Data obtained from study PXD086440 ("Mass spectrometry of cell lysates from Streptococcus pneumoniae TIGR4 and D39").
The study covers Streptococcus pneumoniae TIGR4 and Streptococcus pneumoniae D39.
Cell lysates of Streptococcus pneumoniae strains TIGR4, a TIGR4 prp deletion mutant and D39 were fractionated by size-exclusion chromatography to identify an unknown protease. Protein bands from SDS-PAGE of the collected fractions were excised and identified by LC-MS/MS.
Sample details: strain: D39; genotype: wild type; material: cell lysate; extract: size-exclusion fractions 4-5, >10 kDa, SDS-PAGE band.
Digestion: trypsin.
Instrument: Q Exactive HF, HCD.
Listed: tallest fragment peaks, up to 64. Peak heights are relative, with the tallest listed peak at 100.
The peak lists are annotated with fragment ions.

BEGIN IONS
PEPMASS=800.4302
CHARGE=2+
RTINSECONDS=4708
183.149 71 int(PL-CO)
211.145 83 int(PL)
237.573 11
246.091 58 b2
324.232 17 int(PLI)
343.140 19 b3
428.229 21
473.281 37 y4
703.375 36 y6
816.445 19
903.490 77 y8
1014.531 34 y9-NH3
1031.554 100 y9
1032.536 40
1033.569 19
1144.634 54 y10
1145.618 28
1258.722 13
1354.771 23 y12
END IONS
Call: MNPLIQSLTEGQLR - 99%
Calculated mass: 1598.8450 Da
Intensity explained: 80%
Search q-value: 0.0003
Species: Streptococcus pneumoniae
Order not shown by the fragments: M1-N2, S7-L8, T9-E10, G11-R14